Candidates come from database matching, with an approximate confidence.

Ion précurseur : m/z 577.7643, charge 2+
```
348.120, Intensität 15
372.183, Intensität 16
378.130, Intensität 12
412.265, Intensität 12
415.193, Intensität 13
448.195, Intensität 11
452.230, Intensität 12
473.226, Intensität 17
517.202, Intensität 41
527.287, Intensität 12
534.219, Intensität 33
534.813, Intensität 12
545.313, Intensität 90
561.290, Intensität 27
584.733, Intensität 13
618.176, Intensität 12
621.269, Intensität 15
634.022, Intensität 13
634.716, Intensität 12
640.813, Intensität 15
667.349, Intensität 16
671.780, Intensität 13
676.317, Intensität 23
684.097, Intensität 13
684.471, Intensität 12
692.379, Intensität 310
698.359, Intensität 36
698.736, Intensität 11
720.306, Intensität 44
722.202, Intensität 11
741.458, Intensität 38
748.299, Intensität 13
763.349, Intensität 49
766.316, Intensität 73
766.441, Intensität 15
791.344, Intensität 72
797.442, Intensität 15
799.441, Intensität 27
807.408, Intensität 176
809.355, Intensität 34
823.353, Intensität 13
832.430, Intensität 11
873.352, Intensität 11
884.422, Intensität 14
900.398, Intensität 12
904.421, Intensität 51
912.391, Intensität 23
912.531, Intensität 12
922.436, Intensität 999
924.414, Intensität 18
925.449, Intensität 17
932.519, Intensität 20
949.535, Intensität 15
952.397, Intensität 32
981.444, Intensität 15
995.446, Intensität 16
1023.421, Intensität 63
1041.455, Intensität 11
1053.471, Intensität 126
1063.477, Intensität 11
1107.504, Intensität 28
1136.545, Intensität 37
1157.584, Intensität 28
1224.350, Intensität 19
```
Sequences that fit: {"TMDDFRWAL": "99%"}
Modifications: none
Molecular formula: C52H75N13O15S
Calculated mass: 1153.5226 Da
Precursor mass error: -7.4 ppm
Intensity explained: 67%
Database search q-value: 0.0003
Organism: Homo sapiens
Precursor neutral mass: 1153.514 Da
Matched peaks: 922.436 [y7], 692.379 [y5], 807.408 [y6], 1053.471 [y8], 545.313 [y4], 766.316 [b6], 1023.421 [b8], 904.421 [y7-H2O], 534.219 [int. DDFR], 952.397 [b7], 561.290 [int. FRWA], 348.120 [b3], 748.299 [b6-H2O], 378.130 [int. DDF]

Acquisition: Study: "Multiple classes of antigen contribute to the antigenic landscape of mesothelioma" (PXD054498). The sample comes from Homo sapiens. Pleural effusion cells lysed; HLA class I complexes immunoprecipitated with W6/32 on Protein A resin, eluted with 10% acetic acid, filtered through a 5 kDa cutoff; Evosep One Whisper 20 SPD, timsTOF Pro 2 DDA with iRT peptides. These are peptides measured without any protease digest. Acquisition was done on Bruker Daltonics timsTOF series.